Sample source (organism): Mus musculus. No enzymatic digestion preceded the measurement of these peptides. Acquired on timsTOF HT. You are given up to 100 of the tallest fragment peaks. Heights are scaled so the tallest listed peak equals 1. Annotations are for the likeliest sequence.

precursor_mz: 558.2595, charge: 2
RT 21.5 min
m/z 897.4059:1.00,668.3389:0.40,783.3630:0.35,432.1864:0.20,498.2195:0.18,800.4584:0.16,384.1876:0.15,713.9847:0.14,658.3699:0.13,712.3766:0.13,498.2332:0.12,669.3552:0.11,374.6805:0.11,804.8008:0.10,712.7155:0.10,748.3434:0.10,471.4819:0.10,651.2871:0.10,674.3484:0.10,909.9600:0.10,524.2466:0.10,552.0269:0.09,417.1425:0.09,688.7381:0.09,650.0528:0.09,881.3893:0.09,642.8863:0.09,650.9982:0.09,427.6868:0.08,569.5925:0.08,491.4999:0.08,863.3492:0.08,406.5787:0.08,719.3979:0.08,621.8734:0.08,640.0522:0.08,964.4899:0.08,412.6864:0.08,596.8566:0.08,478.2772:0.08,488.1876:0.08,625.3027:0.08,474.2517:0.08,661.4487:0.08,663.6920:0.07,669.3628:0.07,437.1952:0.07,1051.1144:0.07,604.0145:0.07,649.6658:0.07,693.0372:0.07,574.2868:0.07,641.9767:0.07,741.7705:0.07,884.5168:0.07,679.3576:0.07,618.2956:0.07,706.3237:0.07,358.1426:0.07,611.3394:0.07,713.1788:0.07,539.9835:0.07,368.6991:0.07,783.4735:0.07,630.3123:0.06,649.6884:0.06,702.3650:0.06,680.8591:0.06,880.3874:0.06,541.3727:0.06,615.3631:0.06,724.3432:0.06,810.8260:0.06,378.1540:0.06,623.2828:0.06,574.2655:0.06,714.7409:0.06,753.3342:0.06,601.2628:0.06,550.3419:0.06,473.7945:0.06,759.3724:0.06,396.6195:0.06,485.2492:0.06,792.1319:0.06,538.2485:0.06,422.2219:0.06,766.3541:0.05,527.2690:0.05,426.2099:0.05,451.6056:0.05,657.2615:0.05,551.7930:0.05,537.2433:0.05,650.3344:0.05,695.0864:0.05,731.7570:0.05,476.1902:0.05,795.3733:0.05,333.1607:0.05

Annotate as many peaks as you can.
384.1876 y3 +HLD, 498.2332 y4 +N, 668.3389 y6 +GL, 783.3630 y7 +D, 897.4059 y8 +N, 333.1607 b3 +AFN, 618.2956 b6 +DGL, 650.3344 y6-H2O, 880.3874 y8-NH3, 601.2628 b6-NH3, 478.2772 internal LNHL

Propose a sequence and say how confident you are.
1. AFNDGLNHLD (99%)

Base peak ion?
The peak at m/z 897.4059 is assigned to y8, which represents the last 8 residues (NDGLNHLD), charge 1+.